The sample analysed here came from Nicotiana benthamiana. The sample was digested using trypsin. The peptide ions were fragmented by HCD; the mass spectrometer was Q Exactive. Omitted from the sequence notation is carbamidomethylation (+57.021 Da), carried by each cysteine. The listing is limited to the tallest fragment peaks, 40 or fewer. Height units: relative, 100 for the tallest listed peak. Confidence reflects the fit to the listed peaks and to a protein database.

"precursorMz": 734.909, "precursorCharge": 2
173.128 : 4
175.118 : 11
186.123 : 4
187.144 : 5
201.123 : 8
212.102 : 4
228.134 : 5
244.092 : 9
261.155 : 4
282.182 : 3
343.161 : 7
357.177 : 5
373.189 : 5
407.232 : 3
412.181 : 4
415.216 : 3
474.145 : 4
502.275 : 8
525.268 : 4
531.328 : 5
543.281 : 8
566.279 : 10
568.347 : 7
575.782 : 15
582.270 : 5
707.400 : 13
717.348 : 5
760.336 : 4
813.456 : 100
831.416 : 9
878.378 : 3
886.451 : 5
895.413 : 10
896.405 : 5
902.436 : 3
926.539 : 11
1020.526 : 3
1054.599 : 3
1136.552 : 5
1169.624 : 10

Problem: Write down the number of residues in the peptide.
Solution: A total of 14 residues.

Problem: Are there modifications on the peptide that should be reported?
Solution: No, none.

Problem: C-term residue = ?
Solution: Residue: arginine (R).

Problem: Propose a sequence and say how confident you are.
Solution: {"ISVDQLPGQSGIVR": "confident, 99%"}

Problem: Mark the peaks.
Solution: 173.128 (a2) | 175.118 (y1) | 201.123 (b2) | 244.092 (int DQ) | 282.182 (b3-H2O) | 343.161 (int VDQ) | 357.177 (int DQL) | 407.232 (y8^2) | 415.216 (b4) | 525.268 (b5-H2O) | 531.328 (y5) | 543.281 (b5) | 813.456 (y8) | 926.539 (y9) | 1054.599 (y10) | 1169.624 (y11)

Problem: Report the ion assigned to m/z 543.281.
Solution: m/z: 543.281 | Ion: b5 | Description: the first 5 residues (ISVDQ), charge 1+

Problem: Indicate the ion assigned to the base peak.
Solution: m/z 813.456: y8, the last 8 residues (PGQSGIVR), charge 1+.